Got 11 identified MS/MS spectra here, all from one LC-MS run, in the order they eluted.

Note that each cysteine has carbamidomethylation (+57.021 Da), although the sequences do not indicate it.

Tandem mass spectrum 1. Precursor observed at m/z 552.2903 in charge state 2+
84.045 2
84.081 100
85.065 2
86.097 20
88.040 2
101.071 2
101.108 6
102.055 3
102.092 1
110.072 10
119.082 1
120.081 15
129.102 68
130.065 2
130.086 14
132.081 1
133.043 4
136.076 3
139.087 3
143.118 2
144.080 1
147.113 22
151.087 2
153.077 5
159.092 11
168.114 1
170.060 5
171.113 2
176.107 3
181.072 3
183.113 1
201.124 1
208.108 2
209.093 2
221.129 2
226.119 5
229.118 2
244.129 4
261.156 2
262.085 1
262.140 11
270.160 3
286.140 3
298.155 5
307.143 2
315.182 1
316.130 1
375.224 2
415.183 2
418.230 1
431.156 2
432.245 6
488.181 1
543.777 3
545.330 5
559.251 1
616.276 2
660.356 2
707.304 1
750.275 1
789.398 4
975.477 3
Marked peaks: y1 +K = 147.113 | y2 +D = 262.140 | y3 +L = 375.224 | y4 +G = 432.245 | y5 +I = 545.330 | y6 +D = 660.356 | y7 +E = 789.398 | y8 +W = 975.477 | b2 +KW = 315.182 | b4 +ED = 559.251 | y1-H2O = 129.102 | y1-NH3 = 130.086 | y2-H2O = 244.129 | b2-NH3 = 298.155 | a1 = 101.108 | prec-NH3 2+ = 543.777 | DIG internal = 286.140 | EDIG internal = 415.183 | WED internal = 431.156 | immonium E-H2O = 84.045 | immonium K-NH3 = 84.081 | immonium L/I = 86.097 | immonium D = 88.040 | immonium E = 102.055 | immonium W = 159.092
Putative peptide: KWEDIGLDK [0.99]
Elemental formula: C50H78N12O16
Precursor neutral mass: 1102.566 Da
Residues whose order the peaks leave open: none

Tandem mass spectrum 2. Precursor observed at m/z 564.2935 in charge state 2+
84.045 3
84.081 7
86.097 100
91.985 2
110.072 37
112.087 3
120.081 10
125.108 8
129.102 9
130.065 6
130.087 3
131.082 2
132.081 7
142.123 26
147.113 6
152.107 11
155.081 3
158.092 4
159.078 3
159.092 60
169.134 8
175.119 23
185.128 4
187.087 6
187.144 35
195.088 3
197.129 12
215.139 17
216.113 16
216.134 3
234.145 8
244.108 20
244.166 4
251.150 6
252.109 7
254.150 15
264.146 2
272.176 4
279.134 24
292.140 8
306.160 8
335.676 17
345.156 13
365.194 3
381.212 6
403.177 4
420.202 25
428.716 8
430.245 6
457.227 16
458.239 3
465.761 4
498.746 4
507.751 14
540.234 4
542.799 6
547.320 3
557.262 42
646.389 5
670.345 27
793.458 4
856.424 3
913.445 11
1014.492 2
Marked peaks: y1 +R = 175.119 | y2 +M = 306.160 | y3 +N = 420.202 | y4 +H = 557.262 | y4 2+ = 279.134 | y5 +L = 670.345 | y5 2+ = 335.676 | y6 +W = 856.424 | y6 2+ = 428.716 | y7 +G = 913.445 | y7 2+ = 457.227 | y8 +T = 1014.492 | y8 2+ = 507.751 | b2 +LT = 215.139 | b4 +GW = 458.239 | y1-NH3 = 158.092 | y3-NH3 = 403.177 | y4-NH3 = 540.234 | y8-H2O 2+ = 498.746 | b2-H2O = 197.129 | b3-H2O = 254.150 | a2 = 187.144 | a3 = 244.166 | a4 = 430.245 | TG-CO internal = 131.082 | TG internal = 159.078 | GW-CO internal = 216.113 | GW internal = 244.108 | LH internal = 251.150 | HN internal = 252.109 | TGW internal = 345.156 | LHN internal = 365.194 | immonium L/I = 86.097 | immonium H = 110.072 | immonium R-NH3 = 112.087 | immonium W = 159.092
Putative peptide: LTGWLHNMR [0.99]
Elemental formula: C50H78N16O12S
Precursor neutral mass: 1126.572 Da
Residues whose order the peaks leave open: none

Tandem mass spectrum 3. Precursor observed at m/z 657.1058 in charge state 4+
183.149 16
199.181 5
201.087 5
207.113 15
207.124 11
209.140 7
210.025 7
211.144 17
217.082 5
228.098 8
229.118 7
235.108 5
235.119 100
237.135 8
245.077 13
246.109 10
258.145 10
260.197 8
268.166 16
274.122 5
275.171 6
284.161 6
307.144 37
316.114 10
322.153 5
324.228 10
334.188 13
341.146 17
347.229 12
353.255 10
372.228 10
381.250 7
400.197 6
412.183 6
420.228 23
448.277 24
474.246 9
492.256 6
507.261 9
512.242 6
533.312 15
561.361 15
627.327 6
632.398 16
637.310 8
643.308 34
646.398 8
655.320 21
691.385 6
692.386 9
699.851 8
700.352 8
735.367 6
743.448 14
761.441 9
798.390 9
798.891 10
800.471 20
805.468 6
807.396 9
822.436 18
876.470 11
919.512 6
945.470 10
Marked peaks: y2 +CK = 307.144 | y3 +I = 420.228 | y4 +I = 533.312 | y5 +L = 646.398 | y6 +P = 743.448 | y6 2+ = 372.228 | y7 +G = 800.471 | b3 +VYH = 400.197 | b8 = 945.470 | b11 2+ +PQD = 643.308 | b12 2+ +I = 699.851 | b13 2+ +A = 735.367 | b15 2+ +SG = 807.396 | b15-H2O 2+ = 798.390 | SGL internal = 258.145 | GPL internal = 268.166 | PLI internal = 324.228 | PQD internal = 341.146 | GPLI internal = 381.250 | APQD internal = 412.183 | b12 2+ isotope = 700.352 | b15-H2O 2+ isotope = 798.891
Putative peptide: VYHSHLHAPQDIASGLVGPLIICK [0.99]
Elemental formula: C119H189N33O32S
Precursor neutral mass: 2624.394 Da
Residues whose order the peaks leave open: V1-H3, S4-A8, P9-D11, S14-G15, L16-V17, C23-K24

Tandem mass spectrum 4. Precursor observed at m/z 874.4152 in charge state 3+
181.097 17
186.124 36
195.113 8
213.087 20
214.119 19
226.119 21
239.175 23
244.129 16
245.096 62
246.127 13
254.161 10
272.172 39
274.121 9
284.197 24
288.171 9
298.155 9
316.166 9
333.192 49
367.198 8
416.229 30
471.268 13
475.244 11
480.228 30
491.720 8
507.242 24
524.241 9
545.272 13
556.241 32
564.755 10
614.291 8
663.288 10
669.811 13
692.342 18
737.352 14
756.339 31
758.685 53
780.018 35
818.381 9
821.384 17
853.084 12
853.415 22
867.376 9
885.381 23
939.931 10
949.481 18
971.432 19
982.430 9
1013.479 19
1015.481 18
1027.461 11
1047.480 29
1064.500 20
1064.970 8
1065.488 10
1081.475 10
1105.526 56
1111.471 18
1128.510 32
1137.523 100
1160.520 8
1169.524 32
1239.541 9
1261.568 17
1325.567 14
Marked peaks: y2 +WK = 333.192 | y3 +M[+15.9949] = 480.228 | y5 +FE = 756.339 | y6 +E = 885.381 | y7 +K = 1013.479 | y7 2+ = 507.242 | y8 +D = 1128.510 | y8 2+ = 564.755 | y9 2+ +V = 614.291 | y16 2+ = 1047.480 | y18 2+ +PM[+15.9949] = 1169.524 | y18 3+ = 780.018 | b3 +GLL = 284.197 | y2-NH3 = 316.166 | y3-CH4SO = 416.229 | y4-CH4SO = 545.272 | y5-CH4SO = 692.342 | y6-CH4SO = 821.384 | y6-H2O = 867.376 | y7-CH4SO = 949.481 | y7-CH4SO 2+ = 475.244 | y8-CH4SO = 1064.500 | y8-NH3 = 1111.471 | y8-NH3 2+ = 556.241 | y10-H2O 2+ = 669.811 | y16-CH4SO 2+ = 1015.481 | y18-CH4SO 2+ = 1137.523 | y18-H2O 2+ = 1160.520 | prec-CH4SO 3+ = 853.084 | LLPM[+15.9949] internal = 471.268 | prec-CH4SO 3+ isotope = 853.415
Putative peptide: GLLPM[+15.9949]PRPEEEEVDKEFEM[+15.9949]WK [0.90]
Elemental formula: C116H177N27O38S2
Precursor neutral mass: 2620.224 Da
Residues whose order the peaks leave open: G1-L3, P4-M5, P6-E12, F17-E18, W20-K21

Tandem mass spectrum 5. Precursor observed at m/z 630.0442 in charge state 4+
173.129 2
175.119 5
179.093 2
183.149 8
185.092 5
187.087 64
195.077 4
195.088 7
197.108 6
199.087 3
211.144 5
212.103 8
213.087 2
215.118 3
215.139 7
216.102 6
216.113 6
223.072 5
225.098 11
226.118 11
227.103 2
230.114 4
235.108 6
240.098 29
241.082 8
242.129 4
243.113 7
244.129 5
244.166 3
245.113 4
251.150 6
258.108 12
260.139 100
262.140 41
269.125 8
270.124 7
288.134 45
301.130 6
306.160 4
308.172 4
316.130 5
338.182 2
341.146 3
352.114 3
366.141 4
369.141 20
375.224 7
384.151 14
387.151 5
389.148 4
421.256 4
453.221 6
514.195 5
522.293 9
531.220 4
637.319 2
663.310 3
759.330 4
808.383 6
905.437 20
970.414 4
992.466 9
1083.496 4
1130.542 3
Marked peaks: y2 +DK = 262.140 | y3 +I = 375.224 | y4 +F = 522.293 | y5 +D = 637.319 | y7 +GN = 808.383 | y8 +P = 905.437 | y8 2+ = 453.221 | y9 +S = 992.466 | b2 +TW = 288.134 | y2-H2O = 244.129 | y2-NH3 = 245.113 | b2-H2O = 270.124 | a2 = 260.139 | SP internal = 185.092 | HG internal = 195.088 | HS internal = 225.098 | EQ-CO internal = 230.114 | EQ-H2O internal = 240.098 | IH internal = 251.150 | EQ internal = 258.108 | PGN internal = 269.125 | YH internal = 301.130 | HGL internal = 308.172 | WE internal = 316.130 | IHS internal = 338.182 | EQE-H2O internal = 369.141 | PGND internal = 384.151 | EQE internal = 387.151 | QEM internal = 389.148 | HGLI internal = 421.256 | PGNDF internal = 531.220
Putative peptide: TWEQEMYHGLIHSPGNDFIDK [0.90]
Elemental formula: C113H161N29O35S
Precursor neutral mass: 2516.148 Da
Residues whose order the peaks leave open: T1-W2, E3-H12, G15-N16, D20-K21

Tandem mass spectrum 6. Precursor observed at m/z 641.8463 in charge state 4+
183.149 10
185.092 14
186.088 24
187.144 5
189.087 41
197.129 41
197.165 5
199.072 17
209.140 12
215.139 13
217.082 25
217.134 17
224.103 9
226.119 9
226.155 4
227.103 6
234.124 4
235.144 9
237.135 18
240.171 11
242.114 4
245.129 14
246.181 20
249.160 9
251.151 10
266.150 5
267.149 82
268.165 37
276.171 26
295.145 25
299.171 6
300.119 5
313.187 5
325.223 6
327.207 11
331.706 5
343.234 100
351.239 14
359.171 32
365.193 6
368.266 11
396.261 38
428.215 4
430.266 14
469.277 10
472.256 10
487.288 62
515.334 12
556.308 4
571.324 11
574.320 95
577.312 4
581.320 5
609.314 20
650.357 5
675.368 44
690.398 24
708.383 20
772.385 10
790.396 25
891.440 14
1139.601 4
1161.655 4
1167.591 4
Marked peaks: y2 +VK = 246.181 | y3 +P = 343.234 | y4 +S = 430.266 | y5 +G = 487.288 | y6 +S = 574.320 | y7 +T = 675.368 | y8 +D = 790.396 | y9 +T = 891.440 | y11 +YL = 1167.591 | b2 +FF = 295.145 | b5 +KPG = 577.312 | b6 +L = 690.398 | b10 = 1161.655 | y3-H2O = 325.223 | y5-H2O = 469.277 | y5-H2O 2+ = 235.144 | y6-H2O = 556.308 | y8-H2O = 772.385 | a2 = 267.149 | SP internal = 185.092 | LT-CO internal = 187.144 | TS internal = 189.087 | PV internal = 197.129 | TD-H2O internal = 199.072 | HV-CO internal = 209.140 | LT internal = 215.139 | TD internal = 217.082 | PF-CO internal = 217.134 | GSP-H2O internal = 224.103 | KP internal = 226.155 | HV internal = 237.135 | GSP internal = 242.114 | PF internal = 245.129 | LH internal = 251.151 | PGL internal = 268.165 | FK internal = 276.171 | PFN internal = 359.171 | NLH internal = 365.193 | KPGL internal = 396.261 | LPFN internal = 472.256 | PFNLH internal = 609.314 | PFNLHV internal = 708.383
Putative peptide: FFKPGLPFNLHVYLTDTSGSPVK [0.99]
Elemental formula: C123H182N28O32
Precursor neutral mass: 2563.356 Da
Residues whose order the peaks leave open: K3-G5, P7-L10, H11-V12, Y13-L14, V22-K23

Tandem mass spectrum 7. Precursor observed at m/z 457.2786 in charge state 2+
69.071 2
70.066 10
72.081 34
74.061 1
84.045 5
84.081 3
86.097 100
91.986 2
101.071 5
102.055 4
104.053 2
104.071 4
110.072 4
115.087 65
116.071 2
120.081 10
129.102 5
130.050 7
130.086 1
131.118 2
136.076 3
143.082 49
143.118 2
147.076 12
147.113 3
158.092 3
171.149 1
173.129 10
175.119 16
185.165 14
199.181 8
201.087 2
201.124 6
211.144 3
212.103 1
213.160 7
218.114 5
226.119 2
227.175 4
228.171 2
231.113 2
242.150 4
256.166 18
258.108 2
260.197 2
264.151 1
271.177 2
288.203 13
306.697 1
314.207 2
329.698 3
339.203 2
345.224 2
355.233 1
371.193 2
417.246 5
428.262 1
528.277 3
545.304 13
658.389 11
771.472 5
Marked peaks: y1 +R = 175.119 | y3 +VA = 345.224 | y5 +AE = 545.304 | y6 +L = 658.389 | y6 2+ = 329.698 | y7 +L = 771.472 | b2 +AA = 143.082 | b3 +L = 256.166 | y1-NH3 = 158.092 | y5-NH3 = 528.277 | y5-H2O 2+ = 264.151 | a2 = 115.087 | a3 = 228.171 | LL-CO internal = 199.181 | AE internal = 201.087 | LL internal = 227.175 | AEVA internal = 371.193 | immonium V = 72.081 | immonium E-H2O = 84.045 | immonium L/I = 86.097 | immonium E = 102.055
Putative peptide: AALLAEVAR [0.95]
Elemental formula: C40H72N12O12
Precursor neutral mass: 912.543 Da
Residues whose order the peaks leave open: A5-E6, V7-A8

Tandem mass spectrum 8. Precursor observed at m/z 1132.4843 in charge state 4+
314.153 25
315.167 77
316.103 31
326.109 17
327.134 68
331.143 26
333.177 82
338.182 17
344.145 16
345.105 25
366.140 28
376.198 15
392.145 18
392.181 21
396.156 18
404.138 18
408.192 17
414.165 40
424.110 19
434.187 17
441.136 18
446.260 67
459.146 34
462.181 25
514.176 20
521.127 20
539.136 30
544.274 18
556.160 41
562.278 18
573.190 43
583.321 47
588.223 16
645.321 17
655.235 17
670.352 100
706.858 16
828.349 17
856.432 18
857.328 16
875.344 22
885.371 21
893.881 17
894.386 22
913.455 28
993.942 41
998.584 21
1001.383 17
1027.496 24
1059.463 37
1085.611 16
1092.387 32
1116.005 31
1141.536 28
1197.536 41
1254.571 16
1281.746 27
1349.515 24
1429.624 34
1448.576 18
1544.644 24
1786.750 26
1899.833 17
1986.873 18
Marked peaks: y3 +EGK = 333.177 | y4 +I = 446.260 | y5 +H = 583.321 | y6 +S = 670.352 | y7 +W = 856.432 | y8 +G = 913.455 | y9 +N = 1027.496 | y10 +N = 1141.536 | y12 +CQ = 1429.624 | y13 +D = 1544.644 | y15 +NQ = 1786.750 | y15 2+ = 893.881 | y16 +L = 1899.833 | y17 +S = 1986.873 | y17 2+ = 993.942 | y18 2+ +M = 1059.463 | y19 2+ +L = 1116.005 | y20 2+ +Y = 1197.536 | b2 +YY = 327.134 | b3 +S = 414.165 | b7 = 875.344 | b9 +GC = 1092.387 | b11 +WA = 1349.515 | b12 +V = 1448.576 | y3-H2O = 315.167 | y14-NH3 2+ = 828.349 | y15-NH3 2+ = 885.371 | b3-H2O = 396.156 | b7-H2O = 857.328 | SHI internal = 338.182 | DDI internal = 344.145 | NDD internal = 345.105 | DIY internal = 392.181 | GCW internal = 404.138 | YLM internal = 408.192 | NNDD internal = 459.146 | CGPF internal = 462.181 | y15 2+ isotope = 894.386
Putative peptide: YYSCGPFGCWAVNNNDDIYLMSLNQDCQNNGWSHIEGK [0.99]
Elemental formula: C195H276N54O64S4
Precursor neutral mass: 4525.908 Da
Residues whose order the peaks leave open: C4-F7, G8-C9, W10-A11, N13-I18, N24-Q25, C27-Q28, E36-K38

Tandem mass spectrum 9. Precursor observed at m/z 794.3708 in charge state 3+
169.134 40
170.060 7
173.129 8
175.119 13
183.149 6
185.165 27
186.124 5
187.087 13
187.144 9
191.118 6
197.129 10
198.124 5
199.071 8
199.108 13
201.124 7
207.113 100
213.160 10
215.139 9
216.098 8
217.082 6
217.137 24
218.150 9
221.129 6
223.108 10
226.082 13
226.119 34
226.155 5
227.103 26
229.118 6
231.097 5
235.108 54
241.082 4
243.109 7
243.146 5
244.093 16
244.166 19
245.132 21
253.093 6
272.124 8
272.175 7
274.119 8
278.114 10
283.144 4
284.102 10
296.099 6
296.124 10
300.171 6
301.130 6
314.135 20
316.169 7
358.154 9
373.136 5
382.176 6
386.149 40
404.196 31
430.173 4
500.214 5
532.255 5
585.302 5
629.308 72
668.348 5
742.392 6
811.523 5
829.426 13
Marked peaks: y2 +PK = 244.166 | y3 +C = 404.196 | y4 +Q = 532.255 | y5 +P = 629.308 | y6 +L = 742.392 | y7 +S = 829.426 | b2 +SF = 235.108 | b3 +F = 382.176 | y2-H2O = 226.155 | a2 = 207.113 | PES-H2O internal = 296.124 | PES internal = 314.135 | NEE internal = 373.136 | PQC internal = 386.149 | WNE internal = 430.173 | PESW internal = 500.214
Putative peptide: SFFPESWLWNEESLPQCPK [0.90]
Elemental formula: C111H153N25O32S
Precursor neutral mass: 2380.091 Da
Residues whose order the peaks leave open: S1-F2, P4-E12, P18-K19

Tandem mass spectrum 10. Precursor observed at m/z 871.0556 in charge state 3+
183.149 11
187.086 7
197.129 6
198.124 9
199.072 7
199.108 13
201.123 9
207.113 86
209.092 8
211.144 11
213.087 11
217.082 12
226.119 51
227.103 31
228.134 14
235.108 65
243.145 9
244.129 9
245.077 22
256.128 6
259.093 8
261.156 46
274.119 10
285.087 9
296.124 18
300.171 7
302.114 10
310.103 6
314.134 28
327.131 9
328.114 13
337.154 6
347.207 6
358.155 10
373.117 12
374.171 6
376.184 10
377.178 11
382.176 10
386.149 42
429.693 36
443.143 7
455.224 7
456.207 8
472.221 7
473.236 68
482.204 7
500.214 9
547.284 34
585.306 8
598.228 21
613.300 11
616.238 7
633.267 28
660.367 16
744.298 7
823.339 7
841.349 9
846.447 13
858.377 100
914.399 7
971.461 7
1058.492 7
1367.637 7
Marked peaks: y2 +NK = 261.156 | y3 +D = 376.184 | y4 +P = 473.236 | y5 +C = 633.267 | y7 +PQ = 858.377 | y7 2+ = 429.693 | y8 +L = 971.461 | y9 +S = 1058.492 | b2 +SF = 235.108 | b3 +F = 382.176 | y2-H2O = 243.145 | y2-NH3 = 244.129 | y4-H2O = 455.224 | y4-NH3 = 456.207 | y5-NH3 = 616.238 | y6-NH3 = 744.298 | y7-NH3 = 841.349 | a2 = 207.113 | LP-CO internal = 183.149 | PQ-CO internal = 198.124 | ES-H2O internal = 199.072 | PE-CO internal = 199.108 | SL internal = 201.123 | PE-H2O internal = 209.092 | LP internal = 211.144 | PD internal = 213.087 | ES internal = 217.082 | PQ internal = 226.119 | PE internal = 227.103 | DE internal = 245.077 | EE internal = 259.093 | SW internal = 274.119 | PES-H2O internal = 296.124 | WL internal = 300.171 | WD internal = 302.114 | PES internal = 314.134 | PDN internal = 327.131 | CPD internal = 373.117 | FPE internal = 374.171 | PQC internal = 386.149 | PESW internal = 500.214 | PQCPD internal = 598.228 | PESWL internal = 613.300
Putative peptide: SFFPESWLWDEESLPQCPDNK [0.90]
Elemental formula: C119H163N27O38S
Precursor neutral mass: 2610.145 Da
Residues whose order the peaks leave open: S1-F2, P4-E12, P15-Q16, N20-K21

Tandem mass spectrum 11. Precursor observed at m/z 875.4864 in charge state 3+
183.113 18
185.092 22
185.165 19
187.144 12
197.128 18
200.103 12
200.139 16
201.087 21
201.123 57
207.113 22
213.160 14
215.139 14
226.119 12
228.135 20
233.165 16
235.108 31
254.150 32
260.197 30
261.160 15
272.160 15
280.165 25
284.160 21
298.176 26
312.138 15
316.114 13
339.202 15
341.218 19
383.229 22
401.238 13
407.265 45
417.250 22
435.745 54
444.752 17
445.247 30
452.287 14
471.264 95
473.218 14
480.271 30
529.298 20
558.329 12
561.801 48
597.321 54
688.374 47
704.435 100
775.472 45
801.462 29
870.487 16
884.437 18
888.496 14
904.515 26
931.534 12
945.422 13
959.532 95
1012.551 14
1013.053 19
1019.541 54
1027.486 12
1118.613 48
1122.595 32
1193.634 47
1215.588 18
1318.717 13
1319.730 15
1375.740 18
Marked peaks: y2 +LK = 260.197 | y3 +F = 407.265 | y6 +PSL = 704.435 | y7 +A = 775.472 | y8 +E = 904.515 | y9 +D = 1019.541 | y10 +V = 1118.613 | y12 +SL = 1318.717 | b6 = 688.374 | b7 +I = 801.462 | b7 2+ = 401.238 | b8 +S = 888.496 | b8 2+ = 444.752 | b9 +A = 959.532 | b9 2+ = 480.271 | b10 +Y = 1122.595 | b10 2+ = 561.801 | b11 +A = 1193.634 | b11 2+ = 597.321 | b8-H2O = 870.487 | b8-H2O 2+ = 435.745 | b9-H2O 2+ = 471.264 | b13-H2O = 1375.740 | a9 = 931.534 | SL-H2O internal = 183.113 | PS internal = 185.092 | LV-CO internal = 185.165 | EA internal = 201.087 | SL internal = 201.123 | AY-CO internal = 207.113 | LV internal = 213.160 | LF-CO internal = 233.165 | AY internal = 235.108 | SLA-H2O internal = 254.150 | LF internal = 261.160 | SLA internal = 272.160 | PSL-H2O internal = 280.165 | PSL internal = 298.176 | DEA internal = 316.114 | PSLF internal = 445.247 | PSLFL internal = 558.329 | y12 isotope = 1319.730
Putative peptide: RPYSLAISAYALSLVDEAPSLFLK [0.99]
Elemental formula: C123H194N28O35
Precursor neutral mass: 2623.437 Da
Residues whose order the peaks leave open: R1-A6, S13-L14, P19-L21, L23-K24

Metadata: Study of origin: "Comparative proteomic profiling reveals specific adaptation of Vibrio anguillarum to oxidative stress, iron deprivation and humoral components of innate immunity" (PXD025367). The study examines how the fish pathogen Vibrio anguillarum adapts its proteome to conditions mimicking vibriosis: growth phase, oxidative stress, iron limitation and exposure to salmon serum (complement). Cell pellets and secretomes were profiled by label-free proteomics. The sample: organism: Vibrio anguillarum. The digestion used trypsin. Setup: Q Exactive, HCD.